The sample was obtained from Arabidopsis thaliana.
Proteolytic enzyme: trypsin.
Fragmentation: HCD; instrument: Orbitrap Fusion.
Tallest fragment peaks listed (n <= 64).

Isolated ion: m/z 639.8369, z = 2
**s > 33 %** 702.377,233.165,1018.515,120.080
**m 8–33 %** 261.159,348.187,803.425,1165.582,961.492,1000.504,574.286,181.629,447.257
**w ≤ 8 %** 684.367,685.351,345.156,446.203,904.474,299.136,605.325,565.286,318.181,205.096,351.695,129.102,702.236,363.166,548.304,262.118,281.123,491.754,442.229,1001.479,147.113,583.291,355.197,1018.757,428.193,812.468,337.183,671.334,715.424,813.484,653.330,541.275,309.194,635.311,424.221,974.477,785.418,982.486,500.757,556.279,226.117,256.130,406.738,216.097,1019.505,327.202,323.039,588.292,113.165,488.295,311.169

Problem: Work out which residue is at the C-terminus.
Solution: Lysine [K].

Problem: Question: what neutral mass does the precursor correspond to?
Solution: From (m/z − 1.00728) × 2 we get 1277.659 Da.

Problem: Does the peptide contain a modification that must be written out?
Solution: No modifications to list.

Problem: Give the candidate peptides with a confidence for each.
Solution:
* IFGGTTPGTVSNK: near certain

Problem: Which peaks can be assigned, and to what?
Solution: 120.080 = imm(F), 129.102 = y1-H2O, 147.113 = y1, 205.096 = internal FG, 216.097 = internal GGT, 233.165 = a2, 256.130 = internal TPG, 261.159 = b2, 262.118 = internal FGG, 318.181 = b3, 348.187 = y3, 351.695 = y7++, 355.197 = internal PGTV, 363.166 = internal FGGT, 442.229 = internal PGTVS, 447.257 = y4, 500.757 = y11-H2O++, 548.304 = y5, 574.286 = y12-H2O++, 583.291 = y12++, 605.325 = y6, 684.367 = y7-H2O, 685.351 = y7-NH3, 702.377 = y7, 785.418 = y8-H2O, 803.425 = y8, 904.474 = y9, 961.492 = y10, 1000.504 = b11-H2O, 1001.479 = y11-NH3, 1018.515 = b11, 1165.582 = y12